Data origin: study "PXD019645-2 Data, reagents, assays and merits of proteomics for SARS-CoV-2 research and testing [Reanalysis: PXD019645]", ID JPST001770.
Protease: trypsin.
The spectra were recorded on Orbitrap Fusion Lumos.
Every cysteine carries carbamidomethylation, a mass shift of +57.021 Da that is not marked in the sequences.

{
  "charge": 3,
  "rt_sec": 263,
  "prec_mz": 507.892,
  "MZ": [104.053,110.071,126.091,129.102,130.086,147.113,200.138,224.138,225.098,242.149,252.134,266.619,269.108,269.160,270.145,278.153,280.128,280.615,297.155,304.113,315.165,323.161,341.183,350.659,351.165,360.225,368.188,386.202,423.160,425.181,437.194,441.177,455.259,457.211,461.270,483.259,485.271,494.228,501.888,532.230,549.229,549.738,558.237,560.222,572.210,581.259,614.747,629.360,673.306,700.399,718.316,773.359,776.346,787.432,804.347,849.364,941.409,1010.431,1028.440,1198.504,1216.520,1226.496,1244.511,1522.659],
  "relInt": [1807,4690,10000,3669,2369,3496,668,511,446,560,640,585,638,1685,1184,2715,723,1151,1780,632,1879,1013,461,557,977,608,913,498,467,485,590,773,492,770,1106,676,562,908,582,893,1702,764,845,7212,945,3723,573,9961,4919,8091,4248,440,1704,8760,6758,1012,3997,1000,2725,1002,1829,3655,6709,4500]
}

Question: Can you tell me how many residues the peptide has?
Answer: Its length is 12 residues.

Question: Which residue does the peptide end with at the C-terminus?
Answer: Lysine (K)

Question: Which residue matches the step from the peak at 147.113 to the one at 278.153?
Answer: The gap is 131.040, which matches methionine (M), residue mass 131.040.

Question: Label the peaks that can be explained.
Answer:
* 147.113 = y1+ +K
* 278.153 = y2+ +M
* 494.228 = y4+ +SE
* 581.259 = y5+ +S
* 718.316 = y6+ +H
* 849.364 = y7+ +M
* 425.181 = y7++
* 560.222 = b4+
* 280.615 = b4++
* 673.306 = b5+ +I
* 804.347 = b6+ +M
* 941.409 = b7+ +H
* 1028.440 = b8+ +S
* 558.237 = b9++ +S
* 1244.511 = b10+ +E
* 129.102 = y1-H2O+
* 130.086 = y1-NH3+
* 350.659 = y6-H2O++
* 1010.431 = b8-H2O+
* 549.229 = b9-H2O++
* 1226.496 = b10-H2O+
* 532.230 = a4+
* 1216.520 = a10+
* 501.888 = p-H2O+++
* 225.098 = int(HS)
* 269.108 = int(MH)
* 304.113 = int(SSE)
* 104.053 = imm(M)
* 110.071 = imm(H)

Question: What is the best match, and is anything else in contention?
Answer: CRNEIMHSSEMK (very strong)

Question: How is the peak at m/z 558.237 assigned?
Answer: It is b9++ at m/z 558.237: the first 9 residues (CRNEIMHSS), charge 2+.

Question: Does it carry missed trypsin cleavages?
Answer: After R2; 1 in total.